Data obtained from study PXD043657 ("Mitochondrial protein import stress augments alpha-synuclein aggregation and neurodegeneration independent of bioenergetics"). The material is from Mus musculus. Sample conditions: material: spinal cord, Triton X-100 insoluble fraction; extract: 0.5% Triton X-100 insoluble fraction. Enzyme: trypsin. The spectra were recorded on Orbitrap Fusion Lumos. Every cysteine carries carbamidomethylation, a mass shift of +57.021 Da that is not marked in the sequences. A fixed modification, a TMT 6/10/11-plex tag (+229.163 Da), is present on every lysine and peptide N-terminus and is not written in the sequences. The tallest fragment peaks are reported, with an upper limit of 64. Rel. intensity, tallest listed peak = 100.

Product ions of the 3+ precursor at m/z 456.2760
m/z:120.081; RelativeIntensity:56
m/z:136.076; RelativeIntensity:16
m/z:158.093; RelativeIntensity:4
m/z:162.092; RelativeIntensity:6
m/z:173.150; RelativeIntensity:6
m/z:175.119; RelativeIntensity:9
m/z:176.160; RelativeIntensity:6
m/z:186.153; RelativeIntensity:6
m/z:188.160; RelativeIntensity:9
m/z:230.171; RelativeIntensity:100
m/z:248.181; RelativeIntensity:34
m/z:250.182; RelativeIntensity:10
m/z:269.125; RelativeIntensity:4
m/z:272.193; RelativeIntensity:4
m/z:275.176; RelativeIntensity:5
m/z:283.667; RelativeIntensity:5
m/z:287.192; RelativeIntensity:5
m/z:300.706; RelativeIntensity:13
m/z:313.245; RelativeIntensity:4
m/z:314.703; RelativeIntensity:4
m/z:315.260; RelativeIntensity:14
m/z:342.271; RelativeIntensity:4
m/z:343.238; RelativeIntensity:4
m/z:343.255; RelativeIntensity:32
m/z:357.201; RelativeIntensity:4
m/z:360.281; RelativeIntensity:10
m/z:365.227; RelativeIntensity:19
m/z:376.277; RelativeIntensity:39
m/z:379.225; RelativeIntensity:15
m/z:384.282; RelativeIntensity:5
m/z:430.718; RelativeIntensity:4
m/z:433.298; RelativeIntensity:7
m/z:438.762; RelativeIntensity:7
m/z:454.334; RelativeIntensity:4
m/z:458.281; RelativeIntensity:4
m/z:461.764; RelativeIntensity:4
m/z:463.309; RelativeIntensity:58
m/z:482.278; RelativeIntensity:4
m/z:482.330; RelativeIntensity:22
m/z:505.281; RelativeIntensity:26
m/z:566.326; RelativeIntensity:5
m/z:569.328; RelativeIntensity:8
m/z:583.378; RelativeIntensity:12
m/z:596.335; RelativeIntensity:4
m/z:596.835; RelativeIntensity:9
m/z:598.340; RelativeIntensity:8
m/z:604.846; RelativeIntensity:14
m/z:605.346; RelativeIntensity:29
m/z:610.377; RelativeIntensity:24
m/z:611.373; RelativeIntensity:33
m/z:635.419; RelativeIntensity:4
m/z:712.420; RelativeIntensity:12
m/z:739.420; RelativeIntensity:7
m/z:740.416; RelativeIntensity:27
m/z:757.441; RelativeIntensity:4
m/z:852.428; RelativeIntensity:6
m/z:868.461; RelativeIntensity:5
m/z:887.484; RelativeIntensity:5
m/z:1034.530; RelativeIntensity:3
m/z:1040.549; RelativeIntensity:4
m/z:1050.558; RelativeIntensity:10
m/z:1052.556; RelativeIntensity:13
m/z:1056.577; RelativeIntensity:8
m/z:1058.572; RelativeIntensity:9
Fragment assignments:
120.08: F immonium
230.17: tag ion
250.18: b2++
314.70: b3++
315.26: a1
343.26: b1
376.28: y1
379.23: b4++
463.31: y2
482.33: b2-NH3
610.38: y3
611.37: b3-NH3
739.42: y4
740.42: b4-NH3
757.44: b4
868.46: y5
887.48: b5-NH3
Peptide: LREEFSK, very high, 99%
Modifications: only the fixed ones
Theoretical neutral mass: 1365.8022 Da
Matched intensity: 53%
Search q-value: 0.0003
Species: Mus musculus
Measured neutral mass: 1365.806 Da
Residues the ladder does not order: none